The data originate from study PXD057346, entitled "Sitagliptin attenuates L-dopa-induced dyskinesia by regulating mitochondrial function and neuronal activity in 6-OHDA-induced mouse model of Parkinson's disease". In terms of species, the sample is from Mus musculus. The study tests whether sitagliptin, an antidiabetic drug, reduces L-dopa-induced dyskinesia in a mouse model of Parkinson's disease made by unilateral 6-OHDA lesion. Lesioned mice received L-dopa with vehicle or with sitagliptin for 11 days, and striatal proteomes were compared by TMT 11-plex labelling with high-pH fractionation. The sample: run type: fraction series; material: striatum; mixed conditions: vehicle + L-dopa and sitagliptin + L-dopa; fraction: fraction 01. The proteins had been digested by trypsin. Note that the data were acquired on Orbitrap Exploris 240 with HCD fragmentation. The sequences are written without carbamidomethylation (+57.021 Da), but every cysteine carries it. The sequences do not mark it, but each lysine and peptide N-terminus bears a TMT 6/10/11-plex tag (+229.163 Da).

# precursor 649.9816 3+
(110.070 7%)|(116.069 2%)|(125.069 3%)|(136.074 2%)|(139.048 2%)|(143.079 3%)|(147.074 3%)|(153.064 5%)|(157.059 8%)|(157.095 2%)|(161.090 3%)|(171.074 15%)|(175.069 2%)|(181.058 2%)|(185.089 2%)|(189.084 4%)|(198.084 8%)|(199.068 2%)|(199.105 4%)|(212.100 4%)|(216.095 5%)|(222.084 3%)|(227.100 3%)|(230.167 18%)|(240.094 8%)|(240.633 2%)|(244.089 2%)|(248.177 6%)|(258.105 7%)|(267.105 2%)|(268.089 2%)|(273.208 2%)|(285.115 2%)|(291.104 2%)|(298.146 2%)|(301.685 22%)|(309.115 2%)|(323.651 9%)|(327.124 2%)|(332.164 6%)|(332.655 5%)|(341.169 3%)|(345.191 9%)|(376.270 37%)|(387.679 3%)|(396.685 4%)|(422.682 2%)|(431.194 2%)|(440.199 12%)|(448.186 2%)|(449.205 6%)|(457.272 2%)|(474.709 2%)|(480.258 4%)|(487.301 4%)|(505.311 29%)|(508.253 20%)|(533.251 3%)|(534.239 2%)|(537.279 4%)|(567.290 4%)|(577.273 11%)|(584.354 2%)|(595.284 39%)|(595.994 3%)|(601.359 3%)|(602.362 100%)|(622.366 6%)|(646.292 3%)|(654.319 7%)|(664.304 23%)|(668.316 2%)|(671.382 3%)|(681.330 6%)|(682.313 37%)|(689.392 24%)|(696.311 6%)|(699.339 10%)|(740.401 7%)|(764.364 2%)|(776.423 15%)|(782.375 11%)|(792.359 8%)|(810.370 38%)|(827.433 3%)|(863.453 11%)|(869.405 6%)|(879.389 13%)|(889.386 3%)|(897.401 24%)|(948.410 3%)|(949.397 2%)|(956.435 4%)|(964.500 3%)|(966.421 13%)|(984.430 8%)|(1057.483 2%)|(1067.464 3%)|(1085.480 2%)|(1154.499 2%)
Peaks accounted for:
- y1 +K, 376.270
- y2 +E, 505.311
- y3 +P, 602.362
- y3^2, 301.685
- y4 +S, 689.392
- y5 +S, 776.423
- y6 +S, 863.453
- y7 +T, 964.500
- b1 +D, 345.191
- b2 +Y, 508.253
- b3 +S, 595.284
- b4 +S, 682.313
- b5 +Q, 810.370
- b6 +S, 897.401
- b7 +S, 984.430
- b8 +T, 1085.480
- y2-H2O, 487.301
- y3-H2O, 584.354
- y4-H2O, 671.382
- y11-H2O^2, 668.316
- b3-H2O, 577.273
- b4-H2O, 664.304
- b5-H2O, 792.359
- b6-H2O, 879.389
- b7-H2O, 966.421
- b8-H2O, 1067.464
- b9-H2O, 1154.499
- a2, 480.258
- a3, 567.290
- a4, 654.319
- a5, 782.375
- a6, 869.405
- a7, 956.435
- a8, 1057.483
- internal-SS-CO, 147.074
- internal-SS-H2O, 157.059
- internal-SP-CO, 157.095
- internal-ST-CO, 161.090
- internal-ST-H2O, 171.074
- internal-SS, 175.069
- internal-SP, 185.089
- internal-ST, 189.084
- internal-SQ-H2O, 198.084
- internal-PE-CO, 199.105
- internal-SQ, 216.095
- internal-PE, 227.100
- Imm-Y, 136.074
- intact tag, 230.167
ID: DYSSQSSTSSSPEK, secure
Elemental formula: C75[13C]8H132N18[15N]2O33 | Calculated mass: 1946.9475 Da | Cleavages seen: 13 of 13 | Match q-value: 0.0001 | From protein: 480-kDa ankyrinG (Ank3, W6PPR4) | Residues whose order the peaks leave open: none